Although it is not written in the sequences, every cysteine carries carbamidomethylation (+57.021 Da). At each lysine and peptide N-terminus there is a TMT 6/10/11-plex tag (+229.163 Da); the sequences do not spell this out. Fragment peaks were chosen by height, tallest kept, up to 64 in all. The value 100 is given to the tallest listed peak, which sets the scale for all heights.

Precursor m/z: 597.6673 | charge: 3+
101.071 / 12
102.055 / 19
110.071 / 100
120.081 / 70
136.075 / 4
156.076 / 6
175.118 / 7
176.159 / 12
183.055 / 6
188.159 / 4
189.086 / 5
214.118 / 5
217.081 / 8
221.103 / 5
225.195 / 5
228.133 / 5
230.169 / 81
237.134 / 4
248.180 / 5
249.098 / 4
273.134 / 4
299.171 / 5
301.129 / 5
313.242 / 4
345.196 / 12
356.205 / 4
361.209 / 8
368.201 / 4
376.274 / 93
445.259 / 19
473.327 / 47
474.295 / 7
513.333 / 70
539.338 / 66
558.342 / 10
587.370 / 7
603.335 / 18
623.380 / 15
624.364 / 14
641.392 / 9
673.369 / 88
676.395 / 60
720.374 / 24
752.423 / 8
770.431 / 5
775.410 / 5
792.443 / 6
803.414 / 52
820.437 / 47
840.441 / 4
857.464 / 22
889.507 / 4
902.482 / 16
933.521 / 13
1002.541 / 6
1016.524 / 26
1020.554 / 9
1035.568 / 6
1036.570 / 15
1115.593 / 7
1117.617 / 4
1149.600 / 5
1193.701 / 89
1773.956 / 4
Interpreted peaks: 110.07 Imm-H | 376.27 y1 | 230.17 tag ion | 539.34 y2 | 676.40 y3 | 803.41 b5 | 1016.52 b7 | 445.26 y5 2+ | 102.06 Imm-E | 603.34 b3 | 902.48 b6 | 361.21 b1 | 1115.59 b8 | 474.30 b2 | 889.51 y5 | 1117.62 y7 | 136.08 Imm-Y
Likeliest peptide: MLEAEVNVHYK
Match probability: 99%
Other contenders: n/a
Mods: only the fixed ones
Chemical formula: C75[13C]8H133N17[15N]2O22S
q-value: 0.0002
Protein: THO complex subunit 5 homolog (NEMVEDRAFT_v1g167837, A7S8S8)
Position in protein: 601-611
Protein's organism: Nematostella vectensis
Precursor neutral mass: 1789.980 Da

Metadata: Species sampled: Nematostella vectensis. Conditions of this sample: material: decellularized mesoglea (extracellular matrix). Protease used: trypsin. Recorded on Q Exactive.